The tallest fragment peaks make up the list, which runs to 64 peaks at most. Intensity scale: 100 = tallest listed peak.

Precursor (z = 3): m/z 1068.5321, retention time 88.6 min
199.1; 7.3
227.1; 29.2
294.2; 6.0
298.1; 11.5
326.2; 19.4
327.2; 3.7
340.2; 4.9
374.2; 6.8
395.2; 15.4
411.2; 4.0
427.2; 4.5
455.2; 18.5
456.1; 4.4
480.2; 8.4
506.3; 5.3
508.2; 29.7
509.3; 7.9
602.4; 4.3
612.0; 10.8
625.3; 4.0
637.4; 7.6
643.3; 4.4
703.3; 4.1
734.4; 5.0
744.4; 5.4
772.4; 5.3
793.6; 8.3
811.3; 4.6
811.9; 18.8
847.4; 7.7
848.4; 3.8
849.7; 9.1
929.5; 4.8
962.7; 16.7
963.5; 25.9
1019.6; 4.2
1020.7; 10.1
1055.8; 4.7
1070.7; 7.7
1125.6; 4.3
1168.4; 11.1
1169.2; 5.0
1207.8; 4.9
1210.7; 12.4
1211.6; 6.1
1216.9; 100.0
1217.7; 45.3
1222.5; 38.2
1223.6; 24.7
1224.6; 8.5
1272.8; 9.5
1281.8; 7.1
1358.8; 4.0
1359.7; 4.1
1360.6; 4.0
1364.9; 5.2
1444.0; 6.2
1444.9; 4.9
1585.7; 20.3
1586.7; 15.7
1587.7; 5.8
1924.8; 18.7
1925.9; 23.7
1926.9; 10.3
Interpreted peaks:
294.2  y2 +FK
1125.6  y9
1222.5  y10 +P
612.0  y10++
1359.7  y11 +H
1585.7  y13 +PE
793.6  y13++
1924.8  y16 +PEI
1019.6  y17++ +I
1168.4  y20++ +PEA
1216.9  y21++ +P
1444.0  y25++
643.3  b6
772.4  b7 +E
625.3  b6-H2O
849.7  y14++ or b16-H2O++
962.7  y16++ or y25+++
1223.6  y10 isotope
1360.6  y11 isotope
1586.7  y13 isotope
1925.9  y16 isotope
Call: GIFPEVEPPEAIPEIPEHPPTEEFEVFK
How sure: 90%
Chemical formula: C151H219N31O46 | Calculated mass: 3202.5750 Da | Precursor mass error: -0.2 ppm | Intensity explained: 44% | From protein: Isoform 12 of Titin (TTN, Q8WZ42-12) | Precursor neutral mass: 3202.574 Da | Stretches of unproven order: G1-F3, P4-V6, P9-A11, P13-I15, P16-E17, P20-V26, F27-K28

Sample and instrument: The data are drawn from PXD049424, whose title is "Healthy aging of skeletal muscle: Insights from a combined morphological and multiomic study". The analysed material came from Homo sapiens. Label-free proteomic profiling of healthy human skeletal muscle biopsies from two groups, to describe molecular differences in muscle under physiological conditions. The proteomes of the two groups were compared as part of a combined morphological, transcriptomic and proteomic study. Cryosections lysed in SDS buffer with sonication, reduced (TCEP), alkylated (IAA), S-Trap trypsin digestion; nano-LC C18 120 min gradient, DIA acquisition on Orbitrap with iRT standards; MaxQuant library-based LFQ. Sample conditions: material: skeletal muscle biopsy; clinical group: healthy (no neuromuscular disorder); extract: whole tissue protein lysate, tryptic digest. Protease used: trypsin. Instrument = Orbitrap Fusion Lumos; fragmentation = HCD. Fragments were measured at unit resolution, so match them within 0.5 m/z.